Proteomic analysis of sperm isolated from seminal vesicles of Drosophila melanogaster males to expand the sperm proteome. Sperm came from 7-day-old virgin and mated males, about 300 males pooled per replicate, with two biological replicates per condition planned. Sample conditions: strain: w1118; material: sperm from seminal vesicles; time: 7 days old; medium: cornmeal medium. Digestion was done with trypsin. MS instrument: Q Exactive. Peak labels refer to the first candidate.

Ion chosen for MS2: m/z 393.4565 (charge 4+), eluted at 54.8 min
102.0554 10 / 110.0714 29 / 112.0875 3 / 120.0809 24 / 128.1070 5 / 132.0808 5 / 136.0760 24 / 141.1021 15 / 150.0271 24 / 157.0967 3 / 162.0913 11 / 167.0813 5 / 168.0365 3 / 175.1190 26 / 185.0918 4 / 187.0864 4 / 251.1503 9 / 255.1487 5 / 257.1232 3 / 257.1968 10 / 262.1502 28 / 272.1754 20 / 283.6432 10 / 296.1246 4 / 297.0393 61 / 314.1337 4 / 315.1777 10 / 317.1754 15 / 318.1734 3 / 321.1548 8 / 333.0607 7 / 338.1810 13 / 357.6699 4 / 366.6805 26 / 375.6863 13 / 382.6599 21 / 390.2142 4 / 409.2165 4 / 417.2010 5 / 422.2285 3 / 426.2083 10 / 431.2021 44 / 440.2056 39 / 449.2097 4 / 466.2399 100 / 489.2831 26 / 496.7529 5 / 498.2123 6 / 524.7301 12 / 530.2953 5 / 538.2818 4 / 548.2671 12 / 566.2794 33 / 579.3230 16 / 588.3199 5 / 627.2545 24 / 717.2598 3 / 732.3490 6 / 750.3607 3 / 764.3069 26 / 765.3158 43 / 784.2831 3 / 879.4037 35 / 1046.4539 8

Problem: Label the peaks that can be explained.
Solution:
102.0554 → Imm-E
110.0714 → Imm-H
112.0875 → Imm-R-NH3
136.0760 → Imm-Y
157.0967 → SP-CO internal
167.0813 → SP-H2O internal
175.1190 → y1
185.0918 → SP internal
283.6432 → b5^2+
296.1246 → PSE-H2O internal
314.1337 → PSE internal
321.1548 → y2-NH3
338.1810 → y2
366.6805 → b7-H2O^2+
375.6863 → b7^2+
409.2165 → y3
422.2285 → b3
431.2021 → b8-H2O^2+
440.2056 → b8^2+
449.2097 → y4-NH3
466.2399 → y4
496.7529 → b9^2+
538.2818 → y10-NH3^2+
548.2671 → b5-H2O
566.2794 → b5
579.3230 → y5
732.3490 → b7-H2O
750.3607 → b7
879.4037 → b8

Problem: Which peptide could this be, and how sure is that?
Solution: RQHGSPSELIGAYR (confident, 99%)

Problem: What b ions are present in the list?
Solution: b3, b5, b7, b8 and b9.

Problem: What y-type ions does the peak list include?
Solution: y1, y2, y3, y4 and y5.